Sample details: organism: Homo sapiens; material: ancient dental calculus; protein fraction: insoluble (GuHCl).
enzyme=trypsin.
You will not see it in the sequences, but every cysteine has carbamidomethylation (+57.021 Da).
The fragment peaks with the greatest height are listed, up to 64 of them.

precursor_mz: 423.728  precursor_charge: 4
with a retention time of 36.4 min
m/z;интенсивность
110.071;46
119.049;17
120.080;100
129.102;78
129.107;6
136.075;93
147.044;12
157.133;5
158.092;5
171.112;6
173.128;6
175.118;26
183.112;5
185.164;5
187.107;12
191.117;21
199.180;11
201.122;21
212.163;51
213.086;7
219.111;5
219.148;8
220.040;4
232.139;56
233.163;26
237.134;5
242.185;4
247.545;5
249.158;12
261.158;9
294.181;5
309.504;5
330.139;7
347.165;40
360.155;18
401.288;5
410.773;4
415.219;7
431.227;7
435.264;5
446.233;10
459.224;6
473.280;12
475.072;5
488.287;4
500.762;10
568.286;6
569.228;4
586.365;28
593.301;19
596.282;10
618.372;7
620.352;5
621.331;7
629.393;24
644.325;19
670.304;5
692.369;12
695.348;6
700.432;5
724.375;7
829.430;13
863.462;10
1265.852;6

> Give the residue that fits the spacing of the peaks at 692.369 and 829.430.
The observed gap, 137.061, agrees with the residue mass of histidine (H), 137.059.

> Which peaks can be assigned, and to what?
| m/z | ion |
|---|---|
| 175.12 | y1 |
| 232.14 | y2 |
| 347.17 | y3 |
| 446.23 | y4 |
| 593.30 | y5 |
| 692.37 | y6 |
| 829.43 | y7 |
| 415.22 | y7++ |
| 644.33 | y11++ |
| 863.46 | b7 |
| 500.76 | b8++ |
| 158.09 | y1-NH3 |
| 330.14 | y3-NH3 |
| 249.16 | a2 |
| 213.09 | internal PD |
| 237.13 | internal VH |
| 242.19 | internal IK |
| 360.16 | internal PDF |
| 459.22 | internal PDFV |
| 596.28 | internal PDFVH |
| 695.35 | internal PDFVHV |
| 110.07 | imm H |
| 120.08 | imm F |
| 136.08 | imm Y |

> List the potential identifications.
YIKPDFVHVFVDGR
Match probability: 0.99
Also possible: nothing close

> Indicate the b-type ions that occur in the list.
b7 and b8.

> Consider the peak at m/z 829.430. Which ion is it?
m/z: 829.430 | Ion: y7 | Description: the last 7 residues (HVFVDGR), charge 1+

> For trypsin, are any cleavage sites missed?
No, none.

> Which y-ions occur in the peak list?
y1, y2, y3, y4, y5, y6, y7 and y11.